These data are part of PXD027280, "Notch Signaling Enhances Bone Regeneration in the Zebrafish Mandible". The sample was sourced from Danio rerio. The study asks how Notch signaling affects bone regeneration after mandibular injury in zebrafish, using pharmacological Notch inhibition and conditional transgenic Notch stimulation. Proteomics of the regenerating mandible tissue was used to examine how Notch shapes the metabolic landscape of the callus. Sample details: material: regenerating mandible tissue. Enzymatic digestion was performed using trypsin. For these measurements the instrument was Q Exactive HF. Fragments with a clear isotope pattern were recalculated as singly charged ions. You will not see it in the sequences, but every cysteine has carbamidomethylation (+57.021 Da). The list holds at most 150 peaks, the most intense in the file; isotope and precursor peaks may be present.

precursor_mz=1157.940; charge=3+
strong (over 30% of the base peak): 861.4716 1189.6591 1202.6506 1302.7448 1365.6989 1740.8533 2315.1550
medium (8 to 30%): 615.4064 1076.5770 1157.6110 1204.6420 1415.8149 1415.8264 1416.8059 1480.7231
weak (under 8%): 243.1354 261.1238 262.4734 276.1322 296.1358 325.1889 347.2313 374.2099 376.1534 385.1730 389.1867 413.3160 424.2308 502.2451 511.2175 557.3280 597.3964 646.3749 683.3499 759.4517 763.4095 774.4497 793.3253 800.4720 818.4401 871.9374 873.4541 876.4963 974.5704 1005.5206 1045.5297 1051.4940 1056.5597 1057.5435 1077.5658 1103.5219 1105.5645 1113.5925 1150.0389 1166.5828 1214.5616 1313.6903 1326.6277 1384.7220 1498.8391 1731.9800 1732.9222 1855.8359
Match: TGHKPELLEALLITTNPYDYPMISQGEITVK [confident, 99%]
Backbone bonds with an ion: 18 of 30
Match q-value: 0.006
Order taken from the database: T1-H3, P5-L7, T14-N16, P17-Y18, P21-M22, G26-I28, T29-K31
Fragment assignments:
1740.8533: y15
1189.6591: b11
1202.6506: y11
1302.7448: b12
861.4716: y8
1365.6989: y12
1076.5770: b10
1415.8264: b13
1480.7231: y13
376.1534: internal-PYD
261.1238: internal-PY
1498.8391: b14-H2O
774.4497: y7
646.3749: y6
1731.9800: b16
1005.5206: b9
974.5704: y9
763.4095: b7
1045.5297: b19-NH3++
876.4963: b8
683.3499: y12++
800.4720: b15-H2O++
424.2308: b4
296.1358: b3
347.2313: y3
243.1354: internal-EL